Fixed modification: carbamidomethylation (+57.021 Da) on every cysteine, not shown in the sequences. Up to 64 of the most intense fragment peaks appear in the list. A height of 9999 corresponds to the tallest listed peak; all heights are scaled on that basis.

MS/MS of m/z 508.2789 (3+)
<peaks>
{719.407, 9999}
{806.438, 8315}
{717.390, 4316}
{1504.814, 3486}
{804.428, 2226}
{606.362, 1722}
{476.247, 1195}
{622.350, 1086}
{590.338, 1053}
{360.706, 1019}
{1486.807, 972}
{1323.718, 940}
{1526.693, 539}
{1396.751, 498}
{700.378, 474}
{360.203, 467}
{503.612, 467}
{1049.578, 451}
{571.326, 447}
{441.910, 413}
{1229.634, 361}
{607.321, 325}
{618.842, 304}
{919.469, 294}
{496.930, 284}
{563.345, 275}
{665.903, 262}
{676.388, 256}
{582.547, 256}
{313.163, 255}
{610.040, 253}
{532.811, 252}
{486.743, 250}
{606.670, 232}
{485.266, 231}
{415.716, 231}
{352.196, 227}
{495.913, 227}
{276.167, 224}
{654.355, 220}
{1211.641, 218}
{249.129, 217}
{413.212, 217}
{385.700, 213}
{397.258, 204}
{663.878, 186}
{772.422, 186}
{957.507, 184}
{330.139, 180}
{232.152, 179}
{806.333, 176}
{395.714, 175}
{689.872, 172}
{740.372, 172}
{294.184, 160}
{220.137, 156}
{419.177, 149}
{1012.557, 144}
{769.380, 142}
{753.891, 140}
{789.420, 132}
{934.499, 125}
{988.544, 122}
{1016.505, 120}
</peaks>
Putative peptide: KFAELQSPNK[hydroxyisobutyryl]FK
Confidence in the match: 75%
Competing matches: KFAELQSPNKFK[hydroxyisobutyryl] (prob. 10%)
Protein match: Cytosolic non-specific dipeptidase (Cndp2, Q9D1A2) | Taxon: Mus musculus | Neutral mass: 1521.815 Da
Labelled peaks (top candidate):
- b2, 276.167
- y2, 294.184
- y5++, 360.203
- b4, 476.247
- b5-H2O, 571.326
- y4, 622.350
- b6-NH3, 700.378
- b6, 717.390
- y5, 719.407
- y6-NH3, 789.420
- b7, 804.428
- y6, 806.438
- y7, 934.499
- b10-H2O, 1211.641
- b10, 1229.634

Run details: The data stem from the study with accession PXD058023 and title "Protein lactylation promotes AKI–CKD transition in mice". Sampled organism(s): Mus musculus. Enzyme: trypsin. Recorded on timsTOF Pro. Processing: isotope clusters collapsed and converted to charge 1; other peaks left as measured.